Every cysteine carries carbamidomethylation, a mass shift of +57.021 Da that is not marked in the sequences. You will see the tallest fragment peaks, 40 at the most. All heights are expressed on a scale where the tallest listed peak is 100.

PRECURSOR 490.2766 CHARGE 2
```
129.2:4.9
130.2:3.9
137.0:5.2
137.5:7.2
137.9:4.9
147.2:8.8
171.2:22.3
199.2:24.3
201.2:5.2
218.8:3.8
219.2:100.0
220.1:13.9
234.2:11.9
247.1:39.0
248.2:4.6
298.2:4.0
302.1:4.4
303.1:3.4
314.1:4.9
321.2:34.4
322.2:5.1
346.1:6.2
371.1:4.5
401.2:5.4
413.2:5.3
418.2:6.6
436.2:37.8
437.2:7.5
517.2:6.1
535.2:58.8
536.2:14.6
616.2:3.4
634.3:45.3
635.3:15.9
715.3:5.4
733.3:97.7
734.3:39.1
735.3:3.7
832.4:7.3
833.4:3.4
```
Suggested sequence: FVVVVDSSK
Assignment confidence: confident
Formula: C45H74N10O14
Calculated mass: 978.5386 Da
Error: +0.1 ppm
Explained intensity: 80%
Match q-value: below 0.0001
Observed mass: 978.539 Da
Residues whose order the peaks leave open: none
Peak labels:
147.2  y1 +K
234.2  y2 +S
321.2  y3 +S
436.2  y4 +D
218.8  y4++
535.2  y5 +V
634.3  y6 +V
733.3  y7 +V
832.4  y8 +V
247.1  b2 +FV
346.1  b3 +V
833.4  b8
418.2  y4-H2O
517.2  y5-H2O
616.2  y6-H2O
715.3  y7-H2O
219.2  a2
437.2  y4 isotope
536.2  y5 isotope
635.3  y6 isotope
734.3  y7 isotope

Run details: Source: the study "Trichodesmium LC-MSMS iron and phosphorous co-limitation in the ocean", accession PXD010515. The sample was taken from Trichodesmium erythraeum IMS101. Trichodesmium erythraeum IMS101 was grown under replete, iron-limited, phosphorus-limited and Fe/P co-limited conditions. Cell lines had been selected under 380 or 750 ppm CO2 for about 7 years. The study compares label-free proteomes across nutrient and CO2 treatments with three biological replicates each. Experimental condition: strain: IMS101. The digestion used trypsin. The measurements were made on Orbitrap Fusion. Fragments were measured at unit resolution, so match them within 0.5 m/z.